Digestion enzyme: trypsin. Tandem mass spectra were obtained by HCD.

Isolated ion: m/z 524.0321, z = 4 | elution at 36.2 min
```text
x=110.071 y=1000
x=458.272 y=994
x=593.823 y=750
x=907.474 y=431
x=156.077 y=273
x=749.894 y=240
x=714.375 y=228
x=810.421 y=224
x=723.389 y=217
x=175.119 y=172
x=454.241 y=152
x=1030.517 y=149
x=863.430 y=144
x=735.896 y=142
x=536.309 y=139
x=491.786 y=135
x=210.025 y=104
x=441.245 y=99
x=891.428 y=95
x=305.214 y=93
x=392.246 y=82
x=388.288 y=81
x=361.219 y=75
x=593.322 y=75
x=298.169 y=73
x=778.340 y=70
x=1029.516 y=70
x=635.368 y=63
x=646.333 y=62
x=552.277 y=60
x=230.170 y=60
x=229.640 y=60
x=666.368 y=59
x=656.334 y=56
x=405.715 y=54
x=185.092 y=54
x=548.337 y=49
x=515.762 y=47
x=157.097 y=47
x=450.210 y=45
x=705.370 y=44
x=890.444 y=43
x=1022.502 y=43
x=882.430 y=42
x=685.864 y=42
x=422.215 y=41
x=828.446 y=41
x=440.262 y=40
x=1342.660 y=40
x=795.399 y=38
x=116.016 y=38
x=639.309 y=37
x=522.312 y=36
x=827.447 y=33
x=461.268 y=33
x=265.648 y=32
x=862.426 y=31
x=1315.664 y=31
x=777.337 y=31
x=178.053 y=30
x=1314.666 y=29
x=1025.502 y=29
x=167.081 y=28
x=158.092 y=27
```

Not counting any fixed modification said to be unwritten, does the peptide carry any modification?
Reportable modification: yes; a TMTpro tag on the N-terminus, carbamidomethylation on C2 and a TMTpro tag on K4.

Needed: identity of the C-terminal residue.
That is arginine (R).

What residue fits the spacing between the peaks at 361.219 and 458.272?
The gap equals 97.053 and corresponds to proline (P), which has a residue mass of 97.053.

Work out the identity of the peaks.
175.119,y1 +R
361.219,y3 +SV
458.272,y4 +P
229.640,y4^2+
298.169,y5^2+ +H
666.368,y6 +A
723.389,y7 +G
810.421,y8 +S
405.715,y8^2+
907.474,y9 +P
454.241,y9^2+
1022.502,y10 +D
392.246,b1 +(+304.21)-S
552.277,b2 +C(+57.02)
639.309,b3 +S
536.309,b4^2+ +K(+304.21)
593.823,b5^2+ +D
685.864,b7^2+ +PS
714.375,b8^2+ +G
749.894,b9^2+ +A
158.092,y1-17
440.262,y4-18
441.245,y4-17
890.444,y9-17
157.097,internal-PS-28
167.081,internal-PS-18
185.092,internal-PS
450.210,internal-PSGAH
548.337,internal-K(+304.21)D
635.368,internal-SK(+304.21)D
795.399,internal-C(+57.02)SK(+304.21)D
110.071,H immonium
305.214,tag ion

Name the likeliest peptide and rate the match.
(+304.21)-SC(+57.02)SK(+304.21)DPSGAHPSVR - very strong

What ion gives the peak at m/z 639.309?
The annotation at m/z 639.309 is b3, which stands for the first 3 residues (SCS), charge 1+.